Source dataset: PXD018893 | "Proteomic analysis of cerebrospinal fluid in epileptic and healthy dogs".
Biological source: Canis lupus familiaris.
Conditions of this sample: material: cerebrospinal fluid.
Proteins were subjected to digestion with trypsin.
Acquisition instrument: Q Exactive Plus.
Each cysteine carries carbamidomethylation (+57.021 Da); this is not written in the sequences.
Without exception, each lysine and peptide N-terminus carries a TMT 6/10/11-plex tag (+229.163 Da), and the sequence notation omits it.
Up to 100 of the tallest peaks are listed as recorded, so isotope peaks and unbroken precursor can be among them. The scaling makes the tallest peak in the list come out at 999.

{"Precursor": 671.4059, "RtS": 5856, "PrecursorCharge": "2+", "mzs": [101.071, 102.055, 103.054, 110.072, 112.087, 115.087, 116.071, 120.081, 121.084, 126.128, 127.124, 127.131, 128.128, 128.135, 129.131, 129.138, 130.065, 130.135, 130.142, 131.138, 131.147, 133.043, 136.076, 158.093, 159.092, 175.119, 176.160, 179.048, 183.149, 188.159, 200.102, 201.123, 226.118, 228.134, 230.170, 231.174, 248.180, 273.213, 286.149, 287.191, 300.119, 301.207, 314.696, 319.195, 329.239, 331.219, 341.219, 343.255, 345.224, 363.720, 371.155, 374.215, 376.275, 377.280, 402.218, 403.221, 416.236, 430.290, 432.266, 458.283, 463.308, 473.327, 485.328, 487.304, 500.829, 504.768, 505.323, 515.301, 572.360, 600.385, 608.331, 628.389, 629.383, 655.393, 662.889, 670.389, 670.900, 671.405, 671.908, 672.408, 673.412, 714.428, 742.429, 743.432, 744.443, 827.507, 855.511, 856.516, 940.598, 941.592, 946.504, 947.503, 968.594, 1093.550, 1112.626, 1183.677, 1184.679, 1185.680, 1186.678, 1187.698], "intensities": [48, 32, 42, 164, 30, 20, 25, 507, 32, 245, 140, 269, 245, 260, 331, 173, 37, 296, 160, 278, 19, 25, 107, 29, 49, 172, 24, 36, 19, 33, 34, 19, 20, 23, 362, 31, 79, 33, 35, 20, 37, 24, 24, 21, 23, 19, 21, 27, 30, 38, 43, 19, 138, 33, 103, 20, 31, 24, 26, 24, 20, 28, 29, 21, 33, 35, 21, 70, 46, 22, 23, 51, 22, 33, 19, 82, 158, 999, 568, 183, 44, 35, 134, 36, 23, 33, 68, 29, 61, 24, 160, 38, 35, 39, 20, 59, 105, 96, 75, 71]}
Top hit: GDIINLLAQR (prob. 0.99)
Formula: C56[13C]4H105N16[15N]O17 | Calculated mass: 1340.7979 Da | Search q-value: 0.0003 | Precursor neutral mass: 1340.797 Da
Ion assignments:
101.071: Imm-Q
112.087: Imm-R-NH3
126.128: reporter ion
127.124: reporter ion
127.131: reporter ion
128.128: reporter ion
128.135: reporter ion
129.131: reporter ion
129.138: reporter ion
130.135: reporter ion
130.142: reporter ion
131.138: reporter ion
131.147: reporter ion
158.093: y1-NH3
175.119: y1
230.170: intact tag
231.174: intact tag M+1
286.149: y2-NH3
287.191: b1
341.219: int IIN
374.215: y3
402.218: b2
403.221: b2 M+1
487.304: y4
515.301: b3
600.385: y5
628.389: b4
662.889: prec-NH3(2+)
671.405: prec(2+)
671.908: prec(2+) M+1
672.408: prec(2+) M+2
714.428: y6
742.429: b5
743.432: b5 M+1
827.507: y7
855.511: b6
856.516: b6 M+1
940.598: y8
968.594: b7